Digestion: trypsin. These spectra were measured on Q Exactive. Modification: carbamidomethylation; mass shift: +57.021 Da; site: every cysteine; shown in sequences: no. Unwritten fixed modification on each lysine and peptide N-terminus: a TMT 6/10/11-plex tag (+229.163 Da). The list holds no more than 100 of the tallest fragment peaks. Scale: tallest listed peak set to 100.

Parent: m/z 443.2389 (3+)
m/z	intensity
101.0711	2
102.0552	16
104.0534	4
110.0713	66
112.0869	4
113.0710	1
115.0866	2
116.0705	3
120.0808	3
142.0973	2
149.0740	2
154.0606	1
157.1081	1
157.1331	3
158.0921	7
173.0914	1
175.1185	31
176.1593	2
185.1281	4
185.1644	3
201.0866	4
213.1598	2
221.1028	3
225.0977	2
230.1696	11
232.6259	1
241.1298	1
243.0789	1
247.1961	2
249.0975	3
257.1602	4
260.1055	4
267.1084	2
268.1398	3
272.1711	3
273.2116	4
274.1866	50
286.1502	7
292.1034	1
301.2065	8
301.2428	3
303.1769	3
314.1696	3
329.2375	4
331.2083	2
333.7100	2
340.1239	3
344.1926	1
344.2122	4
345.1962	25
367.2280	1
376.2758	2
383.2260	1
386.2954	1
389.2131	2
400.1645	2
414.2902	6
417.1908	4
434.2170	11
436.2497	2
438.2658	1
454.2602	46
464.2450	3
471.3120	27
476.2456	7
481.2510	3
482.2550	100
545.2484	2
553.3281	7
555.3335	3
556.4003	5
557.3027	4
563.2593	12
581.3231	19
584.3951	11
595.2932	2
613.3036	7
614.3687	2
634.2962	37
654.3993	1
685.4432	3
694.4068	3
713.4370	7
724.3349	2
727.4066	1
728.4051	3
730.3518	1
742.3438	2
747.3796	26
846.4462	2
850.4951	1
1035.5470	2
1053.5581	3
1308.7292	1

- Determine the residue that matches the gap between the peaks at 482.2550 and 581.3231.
  Spacing 99.0681 -> valine (V), residue mass 99.0684.

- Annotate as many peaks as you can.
  175.1185,y1
303.1769,y2
434.2170,y3
563.2593,y4
634.2962,y5
747.3796,y6
846.4462,y7
345.1962,b1
482.2550,b2
581.3231,b3
694.4068,b4
383.2260,b5++
157.1081,y1-H2O
158.0921,y1-NH3
286.1502,y2-NH3
417.1908,y3-NH3
545.2484,y4-H2O
730.3518,y6-NH3
464.2450,b2-H2O
232.6259,b2-H2O++
454.2602,a2
553.3281,a3
157.1331,internal LA-CO
173.0914,internal AE-CO
185.1281,internal LA
185.1644,internal VL-CO
201.0866,internal AE
213.1598,internal VL
260.1055,internal MQ
314.1696,internal LAE
101.0711,imm. Q
102.0552,imm. E
104.0534,imm. M
110.0713,imm. H
112.0869,imm. R-NH3
230.1696,cleaved tag

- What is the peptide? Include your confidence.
  DHVLAEMQR [0.99]